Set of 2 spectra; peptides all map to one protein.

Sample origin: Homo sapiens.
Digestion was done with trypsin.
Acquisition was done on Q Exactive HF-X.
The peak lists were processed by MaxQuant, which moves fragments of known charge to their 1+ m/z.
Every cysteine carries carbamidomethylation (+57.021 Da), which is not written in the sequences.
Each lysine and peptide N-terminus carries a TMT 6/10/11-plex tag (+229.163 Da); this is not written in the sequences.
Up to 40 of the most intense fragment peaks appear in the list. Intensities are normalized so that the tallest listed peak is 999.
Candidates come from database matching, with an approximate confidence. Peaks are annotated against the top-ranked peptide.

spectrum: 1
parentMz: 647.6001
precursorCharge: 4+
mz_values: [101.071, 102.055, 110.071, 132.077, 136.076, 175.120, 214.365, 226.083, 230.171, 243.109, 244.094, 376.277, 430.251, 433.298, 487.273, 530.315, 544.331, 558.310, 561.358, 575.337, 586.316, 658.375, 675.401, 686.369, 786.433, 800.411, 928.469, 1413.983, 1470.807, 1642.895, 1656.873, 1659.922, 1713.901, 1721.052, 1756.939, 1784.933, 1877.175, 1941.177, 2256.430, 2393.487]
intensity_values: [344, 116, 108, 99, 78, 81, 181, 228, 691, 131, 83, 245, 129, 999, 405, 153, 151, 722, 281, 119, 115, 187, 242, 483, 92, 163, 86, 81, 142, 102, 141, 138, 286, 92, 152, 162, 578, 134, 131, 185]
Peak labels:
mz,ion
376.277,y1+
433.298,y2+
561.358,y3+
675.401,y4+
1659.922,y12+
430.251,b2+
487.273,b3+
558.310,b4+
686.369,b5+
800.411,b6+
928.469,b7+
1470.807,b10+
1656.873,b12+
1713.901,b13+
1784.933,b14+
544.331,y3-NH3+
658.375,y4-NH3+
786.433,y5-NH3+
1642.895,y12-NH3+
530.315,a4+
1756.939,a14+
226.083,int(GEG-H2O)
243.109,int(QN)
244.094,int(GEG)
101.071,Q immonium
102.055,E immonium
230.171,whole tag
Proposed peptide: AEGAQNQGQKGEGAQNQGK [99%]

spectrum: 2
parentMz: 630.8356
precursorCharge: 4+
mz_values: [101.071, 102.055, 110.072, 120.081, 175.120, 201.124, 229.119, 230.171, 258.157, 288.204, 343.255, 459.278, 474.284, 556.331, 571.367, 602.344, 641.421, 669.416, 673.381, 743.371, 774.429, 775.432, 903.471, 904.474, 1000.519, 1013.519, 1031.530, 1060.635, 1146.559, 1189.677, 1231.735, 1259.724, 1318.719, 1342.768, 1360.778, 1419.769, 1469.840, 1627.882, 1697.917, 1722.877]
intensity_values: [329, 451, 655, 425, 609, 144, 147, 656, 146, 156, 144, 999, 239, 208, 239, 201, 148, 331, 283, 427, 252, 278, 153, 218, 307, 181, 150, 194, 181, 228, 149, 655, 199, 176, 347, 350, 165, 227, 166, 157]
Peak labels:
mz,ion
175.120,y1+
1060.635,y7+
1189.677,y8+
1318.719,y9+
1419.769,y10+
1722.877,y13+
1031.530,y16++
459.278,b3+
556.331,b4+
669.416,b5+
641.421,a5+
101.071,Q immonium
102.055,E immonium
230.171,whole tag
Proposed peptide: TAGPLESSETEEASQLKER [99%]

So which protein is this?
Ribosome-binding protein 1 (RRBP1, Q9P2E9).

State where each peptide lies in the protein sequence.
AEGAQNQGQKGEGAQNQGK (502-520), TAGPLESSETEEASQLKER (1334-1352).

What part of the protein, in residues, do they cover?
38 of 1410 residues; coverage 3%.